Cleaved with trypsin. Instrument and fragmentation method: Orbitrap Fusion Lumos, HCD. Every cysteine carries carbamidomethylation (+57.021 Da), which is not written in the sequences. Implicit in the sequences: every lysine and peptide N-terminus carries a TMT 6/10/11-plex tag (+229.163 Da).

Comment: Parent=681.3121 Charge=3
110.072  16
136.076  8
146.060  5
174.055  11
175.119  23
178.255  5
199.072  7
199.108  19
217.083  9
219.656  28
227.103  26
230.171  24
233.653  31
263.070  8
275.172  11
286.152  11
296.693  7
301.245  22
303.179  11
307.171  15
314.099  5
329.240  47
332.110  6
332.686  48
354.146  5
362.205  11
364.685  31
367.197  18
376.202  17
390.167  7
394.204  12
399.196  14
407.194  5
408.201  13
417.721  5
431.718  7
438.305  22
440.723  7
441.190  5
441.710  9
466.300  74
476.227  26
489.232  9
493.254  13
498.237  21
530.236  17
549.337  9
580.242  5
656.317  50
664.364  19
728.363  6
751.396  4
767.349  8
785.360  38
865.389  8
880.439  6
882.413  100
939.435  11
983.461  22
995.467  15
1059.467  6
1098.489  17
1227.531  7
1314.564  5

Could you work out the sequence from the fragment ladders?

Precursor m/z = 681.3121, charge = 3+, neutral mass = 2040.914 Da.

y ladder, starting at 19.018 for water plus a proton, read from the C-terminus:
y1 175.119: +156.101 = R
y2 303.179: +128.060 = Q
y3 493.254: +190.075 = W(+3.99)
y4 656.317: +163.063 = Y
y5 785.360: +129.043 = E
y6 882.413: +97.053 = P
y7 983.461: +101.048 = T
y8 1098.489: +115.028 = D
y9 1227.531: +129.042 = E
y10 1314.564: +87.033 = S
Gap from the last y ion to MH+: 727.36 = a gap (residues unknown)

Reading the b ions from the N-terminus, with a proton (1.007) as the start:
b1 329.240: +328.233 = V with the terminal +229.16
b2 466.300: +137.060 = H
b4 728.363: +262.063 = a gap (could be D + M(+15.99), or M + M, in either order)
b(n) 1059.467: +331.104 = a gap (residues unknown)

From these steps alone: VH[262.063]SEDTPEYW(kyn)QR.

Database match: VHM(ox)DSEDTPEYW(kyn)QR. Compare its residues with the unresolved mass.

262.063 Da is M(ox)D, whose residues add up to 262.062.
Total: 2040.905 Da calculated, 2040.914 Da from the precursor.

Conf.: fairly high
Ions assigned: 110.072 [immonium H], 136.076 [immonium Y], 175.119 [y1], 199.072 [internal SE-H2O], 199.108 [internal TP], 217.083 [internal SE], 227.103 [internal PE], 230.171 [intact tag], 233.653 [b2^2+], 263.070 [internal M(ox)D], 286.152 [y2-NH3], 301.245 [a1], 303.179 [y2], 307.171 [b3^2+], 314.099 [internal DSE-H2O], 329.240 [b1], 332.110 [internal DSE], 354.146 [internal YW(kyn)], 364.685 [b4^2+], 390.167 [internal PEY], 399.196 [b5-H2O^2+], 408.201 [b5^2+], 438.305 [a2], 441.710 [y6^2+], 466.300 [b2], 476.227 [y3-NH3], 493.254 [y3], 530.236 [b7^2+], 549.337 [b3-CH4SO], 580.242 [internal PEYW(kyn)], 656.317 [y4], 664.364 [b4-CH4SO], 728.363 [b4], 751.396 [b5-CH4SO], 767.349 [y5-H2O], 785.360 [y5], 865.389 [y6-NH3], 880.439 [b6-CH4SO], 882.413 [y6], 983.461 [y7], 995.467 [b7-CH4SO], 1059.467 [b7], 1098.489 [y8], 1227.531 [y9], 1314.564 [y10]